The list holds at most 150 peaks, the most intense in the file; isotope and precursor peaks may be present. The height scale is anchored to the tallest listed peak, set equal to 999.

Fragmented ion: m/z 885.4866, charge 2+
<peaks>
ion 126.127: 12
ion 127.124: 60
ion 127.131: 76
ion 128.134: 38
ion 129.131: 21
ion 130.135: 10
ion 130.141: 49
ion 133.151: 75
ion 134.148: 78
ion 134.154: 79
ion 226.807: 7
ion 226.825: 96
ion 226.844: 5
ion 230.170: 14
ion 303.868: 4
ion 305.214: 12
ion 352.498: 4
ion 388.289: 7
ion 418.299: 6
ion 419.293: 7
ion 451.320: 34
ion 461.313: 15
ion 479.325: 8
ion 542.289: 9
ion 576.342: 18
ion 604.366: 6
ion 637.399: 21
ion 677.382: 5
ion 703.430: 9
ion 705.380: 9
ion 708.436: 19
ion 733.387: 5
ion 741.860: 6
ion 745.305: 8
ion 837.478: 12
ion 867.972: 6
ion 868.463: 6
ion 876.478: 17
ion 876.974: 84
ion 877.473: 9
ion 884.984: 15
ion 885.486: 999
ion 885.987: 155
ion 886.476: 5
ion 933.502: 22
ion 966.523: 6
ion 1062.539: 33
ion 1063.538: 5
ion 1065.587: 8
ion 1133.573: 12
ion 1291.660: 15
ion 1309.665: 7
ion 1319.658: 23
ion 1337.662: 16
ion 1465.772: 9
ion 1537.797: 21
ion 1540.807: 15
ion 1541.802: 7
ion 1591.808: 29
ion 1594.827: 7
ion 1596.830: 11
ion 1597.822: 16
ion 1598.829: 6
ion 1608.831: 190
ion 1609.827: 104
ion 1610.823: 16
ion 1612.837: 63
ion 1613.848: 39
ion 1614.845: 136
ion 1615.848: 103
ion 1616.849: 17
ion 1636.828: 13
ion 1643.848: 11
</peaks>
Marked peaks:
mz,ion
451.320,y1 +K(tmtpro)
637.399,y2 +W
708.436,y3 +A
837.478,y4 +E
966.523,y5 +E
1065.587,y6 +V
1309.665,y8 +DE
461.313,b1 +(tmtpro)-R
576.342,b2 +D
705.380,b3 +E
933.502,b5 +VE
1062.539,b6 +E
1133.573,b7 +A
1319.658,b8 +W
1291.660,y8-H2O
677.382,a3
876.478,precursor-H2O^2
876.974,precursor-NH3^2
885.486,precursor^2
305.214,tag ion
126.127,reporter ion
127.124,reporter ion
127.131,reporter ion
128.134,reporter ion
129.131,reporter ion
130.135,reporter ion
130.141,reporter ion
133.151,reporter ion
134.148,reporter ion
134.154,reporter ion
877.473,precursor-NH3^2 isotope
885.987,precursor^2 isotope
1063.538,b6 isotope
Top hit: (tmtpro)-RDEVEEAWK(tmtpro)
Certainty: 99%
Mods: a TMTpro tag on the N-terminus and a TMTpro tag on K9 | Chemical formula: C66[13C]14H126N16[15N]4O24 | Precursor mass error: -1.0 ppm | Bonds covered: 8 of 8 | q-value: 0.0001 | Measured neutral mass: 1768.959 Da

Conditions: The peptides come from proteins digested with trypsin. Acquisition was done on Orbitrap Fusion Lumos.